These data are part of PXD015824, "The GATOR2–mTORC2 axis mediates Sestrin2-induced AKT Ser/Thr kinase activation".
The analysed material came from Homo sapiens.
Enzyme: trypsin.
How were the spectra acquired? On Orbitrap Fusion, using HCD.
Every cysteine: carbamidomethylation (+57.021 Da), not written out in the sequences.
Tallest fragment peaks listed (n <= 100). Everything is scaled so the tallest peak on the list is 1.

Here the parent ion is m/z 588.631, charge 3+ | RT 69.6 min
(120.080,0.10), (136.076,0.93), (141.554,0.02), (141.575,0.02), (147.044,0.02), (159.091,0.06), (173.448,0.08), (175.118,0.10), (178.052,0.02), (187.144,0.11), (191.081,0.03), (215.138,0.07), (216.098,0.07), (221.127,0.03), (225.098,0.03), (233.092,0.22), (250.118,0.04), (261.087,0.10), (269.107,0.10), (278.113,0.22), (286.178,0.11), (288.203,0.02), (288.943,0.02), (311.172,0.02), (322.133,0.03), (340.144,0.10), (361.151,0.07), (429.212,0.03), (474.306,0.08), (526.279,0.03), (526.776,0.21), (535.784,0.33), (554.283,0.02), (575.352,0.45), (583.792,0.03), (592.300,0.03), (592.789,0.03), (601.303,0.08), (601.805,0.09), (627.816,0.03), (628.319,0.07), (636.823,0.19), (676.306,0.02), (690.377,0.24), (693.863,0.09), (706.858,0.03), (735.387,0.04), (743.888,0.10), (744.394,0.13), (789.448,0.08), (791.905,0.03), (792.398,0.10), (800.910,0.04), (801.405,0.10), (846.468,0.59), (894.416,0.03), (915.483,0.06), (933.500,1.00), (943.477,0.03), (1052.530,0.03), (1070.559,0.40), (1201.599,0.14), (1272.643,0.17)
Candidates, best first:
1) YNTIAMHSGVDTSVLR (prob. 0.99)
Mods: none
Calculated monoisotopic mass: 1762.8672 Da
Matched intensity: 85%
Cleavages seen: 13 of 15
From protein: Sestrin-2 (SESN2, P58004)
Protein's organism: Homo sapiens
Observed mass: 1762.871 Da
Cleavage: one end was not made by the enzyme
Residues whose order the peaks leave open: T3-I4, S13-V14
Interpreted peaks:
933.500,y9
136.076,Imm-Y
846.468,y8
575.352,y5
1070.559,y10
535.784,y10^2
690.377,y6
278.113,b2
526.776,y10-H2O^2
636.823,y12^2
1272.643,y12
1201.599,y11
744.394,y14^2 13C
187.144,int(TI-CO)
286.178,int(TIA)
792.398,y15-NH3^2
743.888,y14^2
175.118,y1
340.144,int(AMH)
269.107,int(MH)
261.087,b2-NH3
601.805,y11^2 13C
789.448,y7
474.306,y4
601.303,y11^2
215.138,int(TI)
361.151,b3-H2O
216.098,int(NT)
915.483,y9-H2O
250.118,a2
800.910,y15^2
225.098,int(HS)
592.300,y11-H2O^2
627.816,y12-H2O^2
791.905,y15-H2O^2
592.789,y11-NH3^2
676.306,b6-H2O
288.203,y2